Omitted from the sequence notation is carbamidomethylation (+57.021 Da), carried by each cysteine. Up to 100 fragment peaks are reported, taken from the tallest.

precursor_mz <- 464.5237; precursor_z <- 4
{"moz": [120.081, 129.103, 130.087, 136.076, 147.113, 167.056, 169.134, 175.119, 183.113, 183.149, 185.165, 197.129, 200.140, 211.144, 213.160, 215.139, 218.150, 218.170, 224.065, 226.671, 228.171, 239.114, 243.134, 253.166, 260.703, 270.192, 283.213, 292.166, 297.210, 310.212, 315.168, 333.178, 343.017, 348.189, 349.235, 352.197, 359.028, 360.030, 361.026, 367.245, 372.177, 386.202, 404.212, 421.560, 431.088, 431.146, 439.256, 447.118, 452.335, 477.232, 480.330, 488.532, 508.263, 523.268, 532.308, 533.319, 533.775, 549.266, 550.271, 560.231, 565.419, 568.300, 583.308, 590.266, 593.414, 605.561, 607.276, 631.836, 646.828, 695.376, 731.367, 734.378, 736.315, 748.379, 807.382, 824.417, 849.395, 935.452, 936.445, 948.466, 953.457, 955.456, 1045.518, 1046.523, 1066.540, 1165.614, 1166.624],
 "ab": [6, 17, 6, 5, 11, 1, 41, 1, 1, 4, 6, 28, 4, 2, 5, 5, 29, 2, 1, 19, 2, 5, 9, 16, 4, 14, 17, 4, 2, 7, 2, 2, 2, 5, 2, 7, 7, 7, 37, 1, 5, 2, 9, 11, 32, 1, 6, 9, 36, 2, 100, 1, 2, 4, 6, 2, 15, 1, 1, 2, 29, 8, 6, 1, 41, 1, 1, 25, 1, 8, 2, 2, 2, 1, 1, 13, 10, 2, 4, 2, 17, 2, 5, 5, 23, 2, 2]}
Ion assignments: 147.113 is y1 +K; 218.150 is y2 +A; 333.178 is y3 +D; 404.212 is y4 +A; 532.308 is y5 +K; 695.376 is y6 +Y; 348.189 is y6^2; 824.417 is y7 +E; 953.457 is y8 +E; 477.232 is y8^2; 1066.540 is y9 +L; 533.775 is y9^2; 1165.614 is y10 +V; 583.308 is y10^2; 631.836 is y11^2 +P; 421.560 is y11^3; 270.192 is b2 +LR; 367.245 is b3 +P; 480.330 is b4 +L; 593.414 is b5 +I; 297.210 is b5^2; 129.103 is y1-H2O; 130.087 is y1-NH3; 200.140 is y2-H2O; 315.168 is y3-H2O; 386.202 is y4-H2O; 807.382 is y7-NH3; 935.452 is y8-H2O; 253.166 is b2-NH3; 349.235 is b3-H2O; 175.119 is b3-H2O^2; 452.335 is a4; 565.419 is a5; 169.134 is int PV-CO; 183.149 is int PL-CO; 185.165 is int VL-CO; 197.129 is int PV; 211.144 is int PL; 213.160 is int VL; 215.139 is int LE-CO; 243.134 is int LE; 292.166 is int YK; 310.212 is int IPV; 372.177 is int LEE; 439.256 is int PVLE; 568.300 is int PVLEE; 136.076 is immonium Y; 1166.624 is y10 M+1
Suggested sequence: LRPLIPVLEEYKADAK (confidence 0.99)
Monoisotopic mass: 1854.0615 Da | Mass error: +2.3 ppm | Protein: Noelin (OLFM1, Q99784) | Neutral mass: 1854.066 Da | Order taken from the database: L1-R2

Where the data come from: Taxon: Homo sapiens. The peptide ions were fragmented by HCD.